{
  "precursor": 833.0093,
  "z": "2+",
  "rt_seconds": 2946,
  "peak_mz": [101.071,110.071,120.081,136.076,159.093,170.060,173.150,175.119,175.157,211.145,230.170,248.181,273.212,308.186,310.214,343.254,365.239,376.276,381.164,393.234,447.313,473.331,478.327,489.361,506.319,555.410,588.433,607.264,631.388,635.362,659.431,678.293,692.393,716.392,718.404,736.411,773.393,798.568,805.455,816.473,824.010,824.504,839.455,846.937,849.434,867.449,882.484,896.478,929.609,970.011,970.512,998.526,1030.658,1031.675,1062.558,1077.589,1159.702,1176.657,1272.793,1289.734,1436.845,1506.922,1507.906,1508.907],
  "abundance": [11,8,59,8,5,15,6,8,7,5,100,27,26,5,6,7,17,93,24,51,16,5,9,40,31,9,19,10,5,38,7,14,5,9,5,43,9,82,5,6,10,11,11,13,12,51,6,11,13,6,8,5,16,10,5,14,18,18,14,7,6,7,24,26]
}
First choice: (tmt)-YIETMPLVIK(tmt) - firm, 99%
Chemical formula: C73[13C]8H135N13[15N]2O19S; Monoisotopic mass: 1663.9988 Da; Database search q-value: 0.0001; Precursor neutral mass: 1664.004 Da; Order not fixed by the main ion series: P6-L7
Ions assigned:
mz,ion
230.170,whole tag
376.276,y1
798.568,y5
867.449,b5
393.234,b1
736.411,b4
489.361,y2
635.362,b3
506.319,b2
588.433,y3
1176.657,b8
1159.702,y8
365.239,a1
1030.658,y7
1272.793,y9
1077.589,b7
929.609,y6
849.434,b5-H2O
824.504,precursor-H2O 2+ isotope
839.455,a5
824.010,precursor-H2O 2+
478.327,a2
136.076,imm. Y
1289.734,b9
310.214,int PLV
211.145,int PL
718.404,b4-H2O

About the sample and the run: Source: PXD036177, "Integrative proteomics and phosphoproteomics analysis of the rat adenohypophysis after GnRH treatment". Sampled organism(s): Rattus norvegicus. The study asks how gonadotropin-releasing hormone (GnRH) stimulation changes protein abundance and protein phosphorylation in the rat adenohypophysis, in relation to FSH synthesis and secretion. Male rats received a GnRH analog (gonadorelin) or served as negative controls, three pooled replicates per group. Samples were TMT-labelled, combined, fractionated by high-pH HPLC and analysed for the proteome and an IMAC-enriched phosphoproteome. Sample conditions: material: adenohypophysis; multiplexed conditions: negative control and GnRH (gonadorelin) treated. Enzyme: trypsin. MS instrument: Q Exactive HF | fragmentation: HCD.